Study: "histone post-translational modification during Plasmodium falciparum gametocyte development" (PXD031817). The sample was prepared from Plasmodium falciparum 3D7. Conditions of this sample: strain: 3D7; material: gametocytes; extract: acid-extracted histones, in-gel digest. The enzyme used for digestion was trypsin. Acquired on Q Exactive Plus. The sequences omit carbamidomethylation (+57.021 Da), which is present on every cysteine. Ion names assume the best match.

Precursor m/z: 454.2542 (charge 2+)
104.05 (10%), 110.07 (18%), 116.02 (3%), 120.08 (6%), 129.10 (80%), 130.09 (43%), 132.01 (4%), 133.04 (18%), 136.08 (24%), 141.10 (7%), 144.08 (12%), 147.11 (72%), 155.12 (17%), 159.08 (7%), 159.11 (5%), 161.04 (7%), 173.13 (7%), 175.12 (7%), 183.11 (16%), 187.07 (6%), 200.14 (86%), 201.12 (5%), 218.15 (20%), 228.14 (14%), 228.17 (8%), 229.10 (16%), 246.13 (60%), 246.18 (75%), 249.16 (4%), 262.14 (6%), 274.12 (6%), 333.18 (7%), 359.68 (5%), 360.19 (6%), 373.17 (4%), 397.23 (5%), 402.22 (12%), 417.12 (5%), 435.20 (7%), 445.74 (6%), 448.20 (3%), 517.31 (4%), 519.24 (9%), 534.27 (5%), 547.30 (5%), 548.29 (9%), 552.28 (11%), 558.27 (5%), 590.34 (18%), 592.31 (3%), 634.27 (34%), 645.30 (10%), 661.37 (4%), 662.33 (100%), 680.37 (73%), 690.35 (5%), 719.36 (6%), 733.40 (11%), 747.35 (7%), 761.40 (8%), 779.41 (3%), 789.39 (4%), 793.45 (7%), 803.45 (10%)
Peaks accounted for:
147.11,y1
246.18,y2
517.31,y4
680.37,y5
793.45,y6
397.23,y6²⁺
228.14,b2
547.30,b4
662.33,b5
761.40,b6
129.10,y1-H2O
130.09,y1-NH3
228.17,y2-H2O
645.30,b5-NH3
200.14,a2
733.40,a6
445.74,precursor-NH3²⁺
435.20,YRD internal
534.27,YRDV internal
548.29,IYRD internal
136.08,immonium Y
Call: NIYRDVK - very strong
PTMs: none; Chemical formula: C40H66N12O12; Bonds covered: 6 of 6; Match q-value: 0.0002; Protein: PhIL1 interacting protein PIP3 (PF3D7_1430800, Q8ILF6); Protein positions: 44-50; Organism: Plasmodium falciparum; Order not fixed by the main ion series: none